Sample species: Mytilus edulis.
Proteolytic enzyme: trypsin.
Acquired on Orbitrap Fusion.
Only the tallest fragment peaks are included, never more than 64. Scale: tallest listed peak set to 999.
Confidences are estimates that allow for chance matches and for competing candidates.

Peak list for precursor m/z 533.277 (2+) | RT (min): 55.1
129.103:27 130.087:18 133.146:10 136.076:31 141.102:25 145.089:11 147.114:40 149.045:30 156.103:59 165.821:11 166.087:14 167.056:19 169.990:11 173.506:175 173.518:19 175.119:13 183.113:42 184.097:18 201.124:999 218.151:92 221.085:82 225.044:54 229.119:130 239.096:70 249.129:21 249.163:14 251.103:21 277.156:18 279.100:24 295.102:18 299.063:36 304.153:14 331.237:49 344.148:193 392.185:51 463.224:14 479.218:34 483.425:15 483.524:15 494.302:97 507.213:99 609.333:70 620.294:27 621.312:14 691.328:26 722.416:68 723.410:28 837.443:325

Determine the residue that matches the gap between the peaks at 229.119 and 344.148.
Observed difference: 115.029. Matching residue: aspartate (D). Residue mass: 115.027.

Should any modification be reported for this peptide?
No, none.

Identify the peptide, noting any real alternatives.
1. DIDLDYLAK [very high]

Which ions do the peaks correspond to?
{"147.114": "y1 +K", "218.151": "y2 +A", "331.237": "y3 +L", "494.302": "y4 +Y", "609.333": "y5 +D", "722.416": "y6 +L", "837.443": "y7 +D", "229.119": "b2 +DI", "344.148": "b3 +D", "129.103": "y1-H2O", "130.087": "y1-NH3", "201.124": "a2", "249.163": "int. YL-CO", "251.103": "int. DY-CO", "277.156": "int. YL", "279.100": "int. DY", "392.185": "int. LDY", "463.224": "int. DYLA", "507.213": "int. DLDY", "136.076": "imm. Y"}

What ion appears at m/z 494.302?
At m/z 494.302 the ion is y4, which denotes the last 4 residues (YLAK), charge 1+.

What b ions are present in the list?
b2 and b3.

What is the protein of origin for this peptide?
VCP (MEDL_2453, A0A8S3PVZ6), residues 574 to 582.

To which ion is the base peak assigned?
The m/z 201.124 peak is a2, meaning the first 2 residues (DI), charge 1+, minus CO.